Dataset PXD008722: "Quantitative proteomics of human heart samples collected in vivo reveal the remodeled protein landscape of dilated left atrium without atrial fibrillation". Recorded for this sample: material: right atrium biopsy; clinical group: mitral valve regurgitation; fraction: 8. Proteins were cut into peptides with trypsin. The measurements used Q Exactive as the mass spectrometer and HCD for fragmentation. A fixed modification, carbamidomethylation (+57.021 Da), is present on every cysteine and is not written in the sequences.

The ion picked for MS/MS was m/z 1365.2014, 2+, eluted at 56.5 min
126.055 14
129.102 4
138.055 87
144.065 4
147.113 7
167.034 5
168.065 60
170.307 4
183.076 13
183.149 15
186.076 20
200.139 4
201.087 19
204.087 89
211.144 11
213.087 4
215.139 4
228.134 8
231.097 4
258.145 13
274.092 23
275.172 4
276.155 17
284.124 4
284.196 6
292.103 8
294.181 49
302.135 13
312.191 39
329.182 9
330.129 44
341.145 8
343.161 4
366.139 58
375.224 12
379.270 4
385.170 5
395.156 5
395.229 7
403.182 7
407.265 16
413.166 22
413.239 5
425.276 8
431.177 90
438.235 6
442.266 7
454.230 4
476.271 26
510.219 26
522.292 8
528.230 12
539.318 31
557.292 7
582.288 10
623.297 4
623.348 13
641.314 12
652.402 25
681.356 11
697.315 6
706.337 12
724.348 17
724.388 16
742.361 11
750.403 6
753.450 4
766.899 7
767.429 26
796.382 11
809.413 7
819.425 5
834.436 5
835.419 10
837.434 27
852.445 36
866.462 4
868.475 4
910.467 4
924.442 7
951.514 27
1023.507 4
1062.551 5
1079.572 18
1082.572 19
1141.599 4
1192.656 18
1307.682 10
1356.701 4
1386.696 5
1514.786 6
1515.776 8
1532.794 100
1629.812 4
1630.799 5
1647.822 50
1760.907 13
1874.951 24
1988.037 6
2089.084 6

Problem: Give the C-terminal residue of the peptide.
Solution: Lysine, written K.

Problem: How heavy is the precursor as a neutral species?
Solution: The value is 2728.388 Da, the product of (m/z − 1.00728) and 2.

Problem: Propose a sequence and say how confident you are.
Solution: (+42.01)-SAETPITLNIDPQDLQVQTFTVEK
Conf.: 99%
Competing matches: none found

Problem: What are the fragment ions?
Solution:
* 147.113 = y(1)
* 276.155 = y(2)
* 375.224 = y(3)
* 476.271 = y(4)
* 724.388 = y(6)
* 852.445 = y(7)
* 951.514 = y(8)
* 1079.572 = y(9)
* 1192.656 = y(10)
* 1307.682 = y(11)
* 1532.794 = y(13)
* 766.899 = y(13)(2+)
* 1647.822 = y(14)
* 1760.907 = y(15)
* 1874.951 = y(16)
* 1988.037 = y(17)
* 2089.084 = y(18)
* 201.087 = b(2)
* 330.129 = b(3)
* 431.177 = b(4)
* 528.230 = b(5)
* 641.314 = b(6)
* 742.361 = b(7)
* 1082.572 = b(10)
* 129.102 = y(1)-H2O
* 258.145 = y(2)-H2O
* 834.436 = y(7)-H2O
* 835.419 = y(7)-NH3
* 1062.551 = y(9)-NH3
* 1514.786 = y(13)-H2O
* 1515.776 = y(13)-NH3
* 1629.812 = y(14)-H2O
* 1630.799 = y(14)-NH3
* 1141.599 = y(20)-NH3(2+)
* 183.076 = b(2)-H2O
* 413.166 = b(4)-H2O
* 510.219 = b(5)-H2O
* 623.297 = b(6)-H2O
* 724.348 = b(7)-H2O
* 837.434 = b(8)-H2O
* 302.135 = a(3)
* 403.182 = a(4)
* 183.149 = int(PI-CO)
* 200.139 = int(LN-CO)
* 211.144 = int(PI)
* 213.087 = int(DP)
* 215.139 = int(IT)
* 228.134 = int(LN)
* 231.097 = int(ET)
* 294.181 = int(TPI-H2O)
* 312.191 = int(TPI)
* 329.182 = int(TLN)
* 341.145 = int(DPQ)
* 343.161 = int(NID)
* 413.239 = int(TPIT)
* 425.276 = int(PITL)
* 442.266 = int(ITLN)
* 454.230 = int(IDPQ)
* 539.318 = int(PITLN)
* 582.288 = int(PQDLQ)
* 652.402 = int(PITLNI)
* 681.356 = int(PQDLQV)

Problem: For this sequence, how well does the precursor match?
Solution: The error is +2.8 ppm, given a calculated m/z of 1365.1976.